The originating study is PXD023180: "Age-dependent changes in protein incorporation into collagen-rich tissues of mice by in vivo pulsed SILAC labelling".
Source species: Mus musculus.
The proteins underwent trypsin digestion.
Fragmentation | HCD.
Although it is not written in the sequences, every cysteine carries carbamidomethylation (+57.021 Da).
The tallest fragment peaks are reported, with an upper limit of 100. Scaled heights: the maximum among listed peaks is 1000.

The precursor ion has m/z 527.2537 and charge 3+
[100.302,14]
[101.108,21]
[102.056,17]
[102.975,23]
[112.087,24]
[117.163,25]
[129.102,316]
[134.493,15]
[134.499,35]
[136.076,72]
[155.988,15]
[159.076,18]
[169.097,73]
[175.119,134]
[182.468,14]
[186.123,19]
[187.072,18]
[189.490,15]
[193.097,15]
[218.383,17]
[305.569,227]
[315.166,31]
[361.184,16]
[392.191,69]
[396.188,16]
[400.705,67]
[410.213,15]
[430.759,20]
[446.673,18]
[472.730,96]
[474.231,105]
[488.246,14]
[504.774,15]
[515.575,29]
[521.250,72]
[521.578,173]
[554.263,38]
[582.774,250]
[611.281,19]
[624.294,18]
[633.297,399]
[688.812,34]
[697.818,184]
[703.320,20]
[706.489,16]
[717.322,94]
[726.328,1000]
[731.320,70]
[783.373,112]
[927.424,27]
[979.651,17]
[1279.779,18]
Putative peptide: KGETGYGSP[Oxidation]GRP[Oxidation]GER [75%]
Observed mass: 1578.739 Da
Ions assigned:
101.11 → a(1)
102.06 → imm E
112.09 → imm R-17
136.08 → imm Y
159.08 → TG internal
169.10 → b(2)-17
175.12 → y(1)
186.12 → b(2)
187.07 → GE internal
315.17 → b(3)
361.18 → y(3)
392.19 → y(7)-17^2
400.71 → y(7)^2
472.73 → y(9)^2
474.23 → y(4)
521.25 → parent-18^3
521.58 → parent-17^3
554.26 → y(10)^2
582.77 → y(11)^2
624.29 → y(12)-18^2
633.30 → y(12)^2
688.81 → y(13)-18^2
697.82 → y(13)^2
703.32 → b(14)^2
717.32 → y(14)-18^2
726.33 → y(14)^2
783.37 → y(7)-17
927.42 → y(9)-17